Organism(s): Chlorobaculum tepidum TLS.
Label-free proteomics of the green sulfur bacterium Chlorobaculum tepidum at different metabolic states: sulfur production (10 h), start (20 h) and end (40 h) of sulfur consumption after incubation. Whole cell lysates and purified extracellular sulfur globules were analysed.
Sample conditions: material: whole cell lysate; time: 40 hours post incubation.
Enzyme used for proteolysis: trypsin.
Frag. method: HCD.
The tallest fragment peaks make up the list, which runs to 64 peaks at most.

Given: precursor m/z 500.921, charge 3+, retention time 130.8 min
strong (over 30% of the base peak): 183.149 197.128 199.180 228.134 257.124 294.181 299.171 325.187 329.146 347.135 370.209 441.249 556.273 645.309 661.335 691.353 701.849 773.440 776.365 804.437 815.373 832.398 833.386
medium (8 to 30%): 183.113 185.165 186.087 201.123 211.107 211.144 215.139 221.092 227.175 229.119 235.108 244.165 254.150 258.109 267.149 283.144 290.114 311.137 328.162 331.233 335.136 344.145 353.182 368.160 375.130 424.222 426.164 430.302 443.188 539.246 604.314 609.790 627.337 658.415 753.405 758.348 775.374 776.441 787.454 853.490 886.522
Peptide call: LNAAADLGNGYFFK
Probability correct: 99%
PTMs: none
Formula: C70H101N17O20
Theoretical neutral mass: 1499.7409 Da
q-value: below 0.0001
Taxon: Chlorobaculum tepidum
Residues whose order the peaks leave open: L1-N2, Y11-F12, F13-K14
Ions assigned:
| m/z | ion |
|---|---|
| 441.249 | b5 |
| 294.181 | y2 |
| 228.134 | b2 |
| 661.335 | y5 |
| 299.171 | b3 |
| 556.273 | b6 |
| 832.398 | y7 |
| 329.146 | internal-AAAD |
| 815.373 | y7-NH3 |
| 257.124 | internal-NAA |
| 370.209 | b4 |
| 353.182 | b4-NH3 |
| 604.314 | y4 |
| 211.107 | b2-NH3 |
| 539.246 | b6-NH3 |
| 258.109 | internal-AAD |
| 368.160 | internal-GYF |
| 775.374 | y6 |
| 328.162 | internal-NAAA |
| 758.348 | y6-NH3 |
| 335.136 | internal-NGY |
| 424.222 | b5-NH3 |